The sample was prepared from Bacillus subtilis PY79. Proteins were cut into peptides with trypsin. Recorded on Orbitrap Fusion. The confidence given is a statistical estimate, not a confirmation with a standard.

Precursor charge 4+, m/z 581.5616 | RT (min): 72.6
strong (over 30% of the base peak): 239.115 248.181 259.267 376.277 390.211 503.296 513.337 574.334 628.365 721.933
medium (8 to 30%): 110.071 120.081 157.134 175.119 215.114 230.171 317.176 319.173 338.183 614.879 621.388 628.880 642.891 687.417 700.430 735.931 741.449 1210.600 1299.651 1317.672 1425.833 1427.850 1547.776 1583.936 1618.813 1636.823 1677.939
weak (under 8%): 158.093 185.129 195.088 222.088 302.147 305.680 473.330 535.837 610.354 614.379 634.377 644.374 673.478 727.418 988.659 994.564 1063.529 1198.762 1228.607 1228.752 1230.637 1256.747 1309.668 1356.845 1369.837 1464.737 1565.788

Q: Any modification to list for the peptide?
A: Yes, this peptide carries a TMT 6/10/11-plex tag on the N-terminus and deamidation on N7.

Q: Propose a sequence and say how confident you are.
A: (tmt)-THVFSGN(deam)SIGSFTALALASGR
Reliability: probable, 85%

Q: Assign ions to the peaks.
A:
m/z 110.071: immonium H
m/z 120.081: immonium F
m/z 158.093: y1-NH3
m/z 175.119: y1
m/z 215.114: y2-NH3
m/z 230.171: intact tag
m/z 302.147: y3-NH3
m/z 319.173: y3
m/z 390.211: y4
m/z 503.296: y5
m/z 574.334: y6
m/z 687.417: y7
m/z 1230.637: b10
m/z 1299.651: b11-H2O
m/z 1317.672: b11
m/z 1464.737: b12
m/z 1547.776: b13-H2O
m/z 1565.788: b13
m/z 1618.813: b14-H2O
m/z 1636.823: b14

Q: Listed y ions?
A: y1, y3, y4, y5, y6 and y7.